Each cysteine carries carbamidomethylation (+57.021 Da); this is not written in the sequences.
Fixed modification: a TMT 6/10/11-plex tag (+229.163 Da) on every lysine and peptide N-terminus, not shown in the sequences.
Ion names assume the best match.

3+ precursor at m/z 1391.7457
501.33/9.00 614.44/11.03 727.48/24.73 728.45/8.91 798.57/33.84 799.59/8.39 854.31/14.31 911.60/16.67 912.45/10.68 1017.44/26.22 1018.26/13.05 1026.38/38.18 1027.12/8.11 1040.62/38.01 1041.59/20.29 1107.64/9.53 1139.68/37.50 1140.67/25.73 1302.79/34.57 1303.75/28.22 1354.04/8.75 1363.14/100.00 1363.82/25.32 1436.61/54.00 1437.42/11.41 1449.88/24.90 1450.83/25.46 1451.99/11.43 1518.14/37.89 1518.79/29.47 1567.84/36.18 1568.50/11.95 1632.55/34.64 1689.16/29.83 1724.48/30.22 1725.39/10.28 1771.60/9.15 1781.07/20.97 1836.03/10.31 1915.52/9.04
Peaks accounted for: 501.33 b3 | 614.44 b4 | 727.48 b5 | 728.45 b5 13C | 798.57 b6 | 799.59 b6 13C | 854.31 y11^2+ | 911.60 b7 | 912.45 b7 13C | 1026.38 y14^2+ | 1040.62 b8 | 1041.59 b8 13C | 1107.64 y8 | 1139.68 b9 | 1140.67 b9 13C | 1302.79 b10 | 1303.75 b10 13C | 1363.14 y20^2+ | 1436.61 y21^2+ | 1449.88 b11 | 1450.83 b11 13C | 1518.14 y22^2+ | 1915.52 y30^2+
Candidate sequences:
* DVGILALEVYFPAQYVDQTDLEKFNNVEAGK (good, 90%)
Mods: only the fixed ones; Intensity explained: 65%; Precursor neutral mass: 4172.215 Da; Stretches of unproven order: V2-G3, P12-D17, Q18-D20, L21-K23, F24-K31

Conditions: The sample originates from Rattus norvegicus. Proteolytic enzyme: trypsin. Fragmentation: CID; instrument: Orbitrap Fusion Lumos. Low-resolution MS/MS; allow 0.5 m/z on fragment masses.